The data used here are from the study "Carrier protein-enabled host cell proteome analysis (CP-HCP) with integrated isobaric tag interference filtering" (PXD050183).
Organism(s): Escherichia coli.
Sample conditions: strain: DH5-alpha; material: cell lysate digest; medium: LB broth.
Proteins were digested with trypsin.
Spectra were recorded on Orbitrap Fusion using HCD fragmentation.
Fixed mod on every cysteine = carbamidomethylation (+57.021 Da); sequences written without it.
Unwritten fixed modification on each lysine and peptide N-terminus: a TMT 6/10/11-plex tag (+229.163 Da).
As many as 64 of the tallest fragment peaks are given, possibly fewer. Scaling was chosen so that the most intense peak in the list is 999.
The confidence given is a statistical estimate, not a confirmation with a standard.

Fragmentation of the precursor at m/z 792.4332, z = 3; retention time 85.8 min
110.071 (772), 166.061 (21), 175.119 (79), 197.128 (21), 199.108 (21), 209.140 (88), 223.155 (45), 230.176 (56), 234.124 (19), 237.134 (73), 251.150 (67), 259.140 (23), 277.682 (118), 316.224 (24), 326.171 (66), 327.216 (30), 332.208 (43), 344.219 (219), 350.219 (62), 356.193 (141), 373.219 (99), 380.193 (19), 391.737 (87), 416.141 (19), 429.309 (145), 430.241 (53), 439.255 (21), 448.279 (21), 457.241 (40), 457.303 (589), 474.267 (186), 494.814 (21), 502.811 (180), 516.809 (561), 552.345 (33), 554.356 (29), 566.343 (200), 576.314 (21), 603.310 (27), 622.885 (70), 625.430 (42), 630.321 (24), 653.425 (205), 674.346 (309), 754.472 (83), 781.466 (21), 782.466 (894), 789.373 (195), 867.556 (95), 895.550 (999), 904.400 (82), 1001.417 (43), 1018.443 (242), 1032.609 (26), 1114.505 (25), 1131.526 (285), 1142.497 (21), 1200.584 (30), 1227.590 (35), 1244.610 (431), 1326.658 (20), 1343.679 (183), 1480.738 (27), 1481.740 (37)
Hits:
#1 NIPVELHVLLNDDAETPTR [0.99]
Modifications: only the fixed ones
Calculated monoisotopic mass: 2374.2695 Da
Error: +3.5 ppm
Share of listed intensity explained: 78%
Backbone bonds with an ion: 14 of 18
Source protein: Glutaredoxin 2 (grxB, P0AC61)
Residues: 23-41
Protein's organism: Escherichia coli
Order taken from the database: N1-V4, P17-T18
Fragment annotation: H immonium = 110.07, y1 = 175.12, int. PV = 197.13, int. TP = 199.11, int. HV-CO = 209.14, int. LH-CO = 223.16, int. HV = 237.13, int. LH = 251.15, y2-NH3 = 259.14, int. PVE = 326.17, int. LHV = 350.22, y3-NH3 = 356.19, y3 = 373.22, int. ELH = 380.19, int. NDDA = 416.14, int. IPVE = 439.26, y4-NH3 = 457.24, y4 = 474.27, b7(2+) = 516.81, b8(2+) = 566.34, int. PVELH = 576.31, y5 = 603.31, b9(2+) = 622.89, b4 = 653.43, y6 = 674.35, b5 = 782.47, y7 = 789.37, a6 = 867.56, b6 = 895.55, y8 = 904.40, y9-NH3 = 1001.42, y9 = 1018.44, b7 = 1032.61, y10-NH3 = 1114.51, y10 = 1131.53, y11-NH3 = 1227.59, y11 = 1244.61, y12-NH3 = 1326.66, y12 = 1343.68, y13 = 1480.74, y13+i = 1481.74